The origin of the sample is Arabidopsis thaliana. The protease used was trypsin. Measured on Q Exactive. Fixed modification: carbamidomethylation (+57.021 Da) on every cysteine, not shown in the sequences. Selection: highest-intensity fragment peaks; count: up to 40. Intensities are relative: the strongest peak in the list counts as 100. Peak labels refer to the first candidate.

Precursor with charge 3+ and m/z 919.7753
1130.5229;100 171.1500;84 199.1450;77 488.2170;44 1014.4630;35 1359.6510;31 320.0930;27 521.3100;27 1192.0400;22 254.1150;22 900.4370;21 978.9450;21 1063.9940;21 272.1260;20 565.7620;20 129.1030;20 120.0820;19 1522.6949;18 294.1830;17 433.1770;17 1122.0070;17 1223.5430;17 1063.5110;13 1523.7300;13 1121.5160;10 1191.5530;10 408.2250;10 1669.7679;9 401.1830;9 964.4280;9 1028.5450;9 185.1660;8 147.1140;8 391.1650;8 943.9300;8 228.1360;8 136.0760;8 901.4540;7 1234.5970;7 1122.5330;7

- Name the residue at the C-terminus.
  Lysine, symbol K.

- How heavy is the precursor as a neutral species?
  In daltons, 2756.304, from (m/z − 1.00728) × 3.

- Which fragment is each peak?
  y1 +K at 147.1140; y2 +F at 294.1830; y3 +N at 408.2250; y4 +L at 521.3100; y7 +TYD at 900.4370; y8 +K at 1028.5450; y11 +SED at 1359.6510; y12 +Y at 1522.6949; y13 +F at 1669.7679; y16++ +ASE at 978.9450; y17++ +A at 1014.4630; y18++ +V at 1063.9940; y19++ +D at 1121.5160; y21++ +GM[+15.9949] at 1223.5430; b2 +VV at 199.1450; y1-H2O at 129.1030; a2 at 171.1500; LN internal at 228.1360; GM[+15.9949]D internal at 320.0930; IGM[+15.9949]D internal at 433.1770; immonium F at 120.0820; immonium Y at 136.0760

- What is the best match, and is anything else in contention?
  VVIGM[+15.9949]DVAASEFYSEDKTYDLNFK, near certain

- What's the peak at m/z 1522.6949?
  m/z: 1522.6949 | Ion: y12 | Description: the last 12 residues (YSEDKTYDLNFK), charge 1+